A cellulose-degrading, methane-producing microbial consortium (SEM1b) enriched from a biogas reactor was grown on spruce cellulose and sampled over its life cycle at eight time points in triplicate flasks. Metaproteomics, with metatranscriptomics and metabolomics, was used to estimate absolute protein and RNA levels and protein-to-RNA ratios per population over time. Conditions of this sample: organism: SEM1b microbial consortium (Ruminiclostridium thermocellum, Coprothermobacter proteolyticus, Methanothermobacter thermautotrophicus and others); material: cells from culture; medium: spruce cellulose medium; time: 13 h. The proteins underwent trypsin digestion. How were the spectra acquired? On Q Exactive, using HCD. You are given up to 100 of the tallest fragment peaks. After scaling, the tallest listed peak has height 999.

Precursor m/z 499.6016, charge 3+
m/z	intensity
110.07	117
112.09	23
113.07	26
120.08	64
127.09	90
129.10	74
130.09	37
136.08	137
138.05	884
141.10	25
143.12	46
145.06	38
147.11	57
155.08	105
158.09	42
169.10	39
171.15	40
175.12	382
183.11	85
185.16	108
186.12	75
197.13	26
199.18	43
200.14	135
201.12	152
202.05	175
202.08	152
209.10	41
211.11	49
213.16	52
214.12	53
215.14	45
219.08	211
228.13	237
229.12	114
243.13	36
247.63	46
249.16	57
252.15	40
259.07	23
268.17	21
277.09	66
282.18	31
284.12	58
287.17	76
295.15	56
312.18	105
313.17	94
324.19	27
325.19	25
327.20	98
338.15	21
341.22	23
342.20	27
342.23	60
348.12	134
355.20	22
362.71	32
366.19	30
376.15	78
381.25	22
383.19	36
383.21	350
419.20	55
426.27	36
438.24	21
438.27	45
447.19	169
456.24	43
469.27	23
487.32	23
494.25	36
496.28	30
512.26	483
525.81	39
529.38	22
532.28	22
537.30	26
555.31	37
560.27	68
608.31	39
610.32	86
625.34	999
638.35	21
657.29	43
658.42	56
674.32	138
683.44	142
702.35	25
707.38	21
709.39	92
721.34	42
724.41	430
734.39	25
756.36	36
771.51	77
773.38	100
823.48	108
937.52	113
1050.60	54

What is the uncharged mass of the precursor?
That works out to 1495.783 Da: (m/z − 1.00728) × 3.

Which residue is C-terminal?
The residue is arginine (R).

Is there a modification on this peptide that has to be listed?
Reportable modification: yes; oxidation on M2.

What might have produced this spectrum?
AM(+15.99)EVLNVVLEAHR (confident, 99%)

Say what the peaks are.
immonium H: 110.07
immonium R-NH3: 112.09
b2-CH4SO: 155.08
y1-NH3: 158.09
y1: 175.12
int(VL-CO): 185.16
int(NV-CO): 186.12
int(LN-CO): 200.14
int(EV-CO): 201.12
int(AH): 209.10
int(EV-H2O): 211.11
int(VL): 213.16
int(NV): 214.12
int(LE-CO): 215.14
b2: 219.08
int(LN): 228.13
int(EV): 229.12
int(LE): 243.13
y4-H2O 2+: 247.63
int(M(+15.99)E-H2O): 259.07
int(M(+15.99)E): 277.09
b3-CH4SO: 284.12
y2-NH3: 295.15
y2: 312.18
y5 2+: 313.17
int(EVL-H2O): 324.19
int(VLN): 327.20
int(EAH): 338.15
int(EVL): 342.20
b3: 348.12
y6 2+: 362.71
y3-NH3: 366.19
int(M(+15.99)EV): 376.15
b4-CH4SO: 383.19
y3: 383.21
a4: 419.20
int(VLNV): 426.27
b4: 447.19
int(EVLN): 456.24
y8 2+: 469.27
y4-H2O: 494.25
b5-CH4SO: 496.28
y4: 512.26
y9 2+: 525.81
a5: 532.28
b5: 560.27
y5-NH3: 608.31
b6-CH4SO: 610.32
y5: 625.34
b6-NH3: 657.29
b6: 674.32
y6-NH3: 707.38
b7-CH4SO: 709.39
y6: 724.41
b7-NH3: 756.36
b7: 773.38
y7: 823.48
y8: 937.52
y9: 1050.60

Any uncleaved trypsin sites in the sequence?
Missed sites: 0.

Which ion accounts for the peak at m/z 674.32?
Peak at m/z 674.32, assigned b6: the first 6 residues (AMEVLN), charge 1+.